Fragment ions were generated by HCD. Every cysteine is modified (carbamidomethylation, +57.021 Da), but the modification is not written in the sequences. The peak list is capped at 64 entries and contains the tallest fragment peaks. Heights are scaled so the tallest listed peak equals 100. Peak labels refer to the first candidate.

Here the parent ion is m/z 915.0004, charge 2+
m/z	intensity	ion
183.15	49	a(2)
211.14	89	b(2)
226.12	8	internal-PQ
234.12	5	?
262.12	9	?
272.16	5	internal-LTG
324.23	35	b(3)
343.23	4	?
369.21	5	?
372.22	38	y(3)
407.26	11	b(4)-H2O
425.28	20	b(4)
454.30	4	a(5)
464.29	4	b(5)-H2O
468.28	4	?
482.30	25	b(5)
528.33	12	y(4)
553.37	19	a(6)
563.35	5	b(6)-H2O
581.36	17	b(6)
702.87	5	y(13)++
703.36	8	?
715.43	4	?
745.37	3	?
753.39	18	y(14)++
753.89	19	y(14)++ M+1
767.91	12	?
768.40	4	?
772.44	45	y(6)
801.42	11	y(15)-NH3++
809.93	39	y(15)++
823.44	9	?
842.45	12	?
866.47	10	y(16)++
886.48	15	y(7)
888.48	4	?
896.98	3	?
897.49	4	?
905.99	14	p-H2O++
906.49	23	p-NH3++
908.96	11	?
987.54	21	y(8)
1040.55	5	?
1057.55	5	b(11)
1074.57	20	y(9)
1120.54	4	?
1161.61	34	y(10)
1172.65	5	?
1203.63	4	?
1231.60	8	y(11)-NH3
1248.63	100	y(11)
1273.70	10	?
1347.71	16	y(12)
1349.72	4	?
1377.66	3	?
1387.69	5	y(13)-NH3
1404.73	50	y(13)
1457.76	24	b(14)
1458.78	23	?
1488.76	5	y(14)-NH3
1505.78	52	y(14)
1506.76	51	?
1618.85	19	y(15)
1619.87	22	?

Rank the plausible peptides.
1. PLLTGVSSSTNPFRPQK | 99%

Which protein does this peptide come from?
Guanine nucleotide-binding protein G(I)/G(S)/G(O) subunit gamma-5B (GNG5B, A0A804HLA8), residues 47 to 63; number of other genes with the same peptide: 1.

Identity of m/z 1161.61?
Peak m/z 1161.61 -> y(10): the last 10 residues (SSTNPFRPQK), charge 1+.

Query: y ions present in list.
y3, y4, y6, y7, y8, y9, y10, y11, y12, y13, y14, y15 and y16.